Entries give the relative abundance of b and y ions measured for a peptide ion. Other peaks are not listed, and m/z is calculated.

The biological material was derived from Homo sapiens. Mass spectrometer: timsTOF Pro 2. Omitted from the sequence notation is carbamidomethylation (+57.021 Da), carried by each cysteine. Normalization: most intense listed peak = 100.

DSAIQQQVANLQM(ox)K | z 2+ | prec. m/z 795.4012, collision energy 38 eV
387.187  98 b4
422.207  88 y3
515.246  100 b5
535.291  79 y4
870.432  78 b8
941.469  47 b9
947.498  82 y8
1168.596  59 b11

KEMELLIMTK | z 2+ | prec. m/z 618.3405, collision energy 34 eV
248.160  67 y2
379.201  81 y3
389.185  59 b3
492.285  56 y4
605.369  51 y5
718.453  85 y6
847.496  43 y7
857.480  89 b7
978.536  83 y8
1107.579  100 y9

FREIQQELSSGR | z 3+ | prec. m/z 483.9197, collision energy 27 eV
406.204  100 y4
519.289  99 y5
546.303  84 b4
648.331  77 y6
674.362  57 b5
931.463  57 b7

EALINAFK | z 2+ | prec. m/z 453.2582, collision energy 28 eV
294.181  73 y2
479.261  60 y4
592.345  87 y5
705.429  100 y6
776.466  8 y7

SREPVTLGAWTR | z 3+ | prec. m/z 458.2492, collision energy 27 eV
373.183  100 b3
462.246  74 y3
470.236  76 b4
533.283  79 y4
569.304  70 b5
590.305  79 y5
670.352  86 b6
703.389  78 y6
783.436  73 b7
804.436  33 y7
840.457  96 b8
1198.621  6 b11

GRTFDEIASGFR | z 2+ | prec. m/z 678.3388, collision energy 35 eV
315.178  64 b3
577.273  51 b5
650.362  100 y6
706.315  95 b6
779.405  59 y7
819.400  27 b7
890.437  14 b8
894.432  63 y8
1041.500  54 y9
1142.548  35 y10
1181.559  60 b11

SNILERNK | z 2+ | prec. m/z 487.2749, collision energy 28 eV
315.166  32 b3
417.257  100 y3
659.383  60 y5
772.468  56 y6
827.437  29 b7
886.510  29 y7